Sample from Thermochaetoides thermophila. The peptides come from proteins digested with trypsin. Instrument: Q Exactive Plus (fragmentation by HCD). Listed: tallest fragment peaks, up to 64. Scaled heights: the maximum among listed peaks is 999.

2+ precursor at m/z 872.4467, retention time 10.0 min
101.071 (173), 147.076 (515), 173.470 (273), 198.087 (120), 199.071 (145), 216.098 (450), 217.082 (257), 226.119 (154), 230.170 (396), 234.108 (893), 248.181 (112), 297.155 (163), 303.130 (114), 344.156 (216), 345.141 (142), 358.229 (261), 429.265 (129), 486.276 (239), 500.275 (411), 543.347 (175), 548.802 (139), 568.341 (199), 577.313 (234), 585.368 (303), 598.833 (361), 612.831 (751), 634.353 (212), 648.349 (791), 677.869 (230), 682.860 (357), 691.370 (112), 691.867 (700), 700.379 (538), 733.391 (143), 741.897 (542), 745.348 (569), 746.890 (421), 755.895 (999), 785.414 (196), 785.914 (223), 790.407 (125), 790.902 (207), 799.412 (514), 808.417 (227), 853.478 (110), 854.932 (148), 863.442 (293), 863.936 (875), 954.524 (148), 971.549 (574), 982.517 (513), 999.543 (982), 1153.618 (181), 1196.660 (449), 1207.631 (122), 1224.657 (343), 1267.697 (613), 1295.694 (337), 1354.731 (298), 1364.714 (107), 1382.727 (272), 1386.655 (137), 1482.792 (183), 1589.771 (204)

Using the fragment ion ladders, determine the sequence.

The precursor appears at m/z 872.4467 with charge 2+; its neutral mass is 1742.879 Da.

Reading from the C-terminal end, the y series starts at water plus a proton (19.018):
y1 147.076: +128.058 = Q
y2 234.108: +87.032 = S
y 745.348: +511.240 = a gap, left open
y 1386.655: +641.307 = a gap, left open
Delta (MH+ - last y): 357.23 = Q with the terminal +229.16

b series (read from the N-terminus; start 1.007, a proton):
b1 358.229: +357.222 = Q with the terminal +229.16
b2 429.265: +71.036 = A
b3 585.368: +156.103 = R
b 999.543: +414.175 = a gap, left open
b 1153.618: +154.075 = a gap consistent with G + P
b 1224.657: +71.039 = A
b 1295.694: +71.037 = A
b 1382.727: +87.033 = S
MH+ minus water minus the last b ion: 343.15 = a gap, left open

Given the precursor mass, the b ion at 1382.727 and the y ion at 234.108 break bonds that are 128.06 apart: Q

These steps get as far as [+229.1629]-QAR{414.175}{154.075}AASQSQ, leaving the gaps open.

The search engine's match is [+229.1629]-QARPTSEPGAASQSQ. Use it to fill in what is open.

Gap 414.175 -> PTSE (414.175)
Gap 154.075 -> PG (154.074)
The peptide's calculated mass is 1742.875 Da.

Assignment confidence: firm, 99%
Matched peaks: 147.076 y1, 234.108 y2, 745.348 y8, 1386.655 y14, 358.229 b1, 429.265 b2, 585.368 b3, 999.543 b7, 500.275 b7^2, 548.802 b8^2, 1153.618 b9, 577.313 b9^2, 1224.657 b10, 612.831 b10^2, 1295.694 b11, 648.349 b11^2, 1382.727 b12, 691.867 b12^2, 755.895 b13^2, 799.412 b14^2, 216.098 y2-H2O, 217.082 y2-NH3, 344.156 y3-H2O, 345.141 y3-NH3, 568.341 b3-NH3, 853.478 b6-NH3, 982.517 b7-NH3, 1207.631 b10-NH3, 1364.714 b12-H2O, 682.860 b12-H2O^2, 746.890 b13-H2O^2, 790.407 b14-H2O^2, 790.902 b14-NH3^2, 971.549 a7, 1196.660 a10, 1267.697 a11, 1354.731 a12, 863.442 parent-H2O^2, 863.936 parent-NH3^2, 226.119 int(PGA), 297.155 int(PGAA), 303.130 int(SQS), 101.071 imm. Q, 230.170 intact tag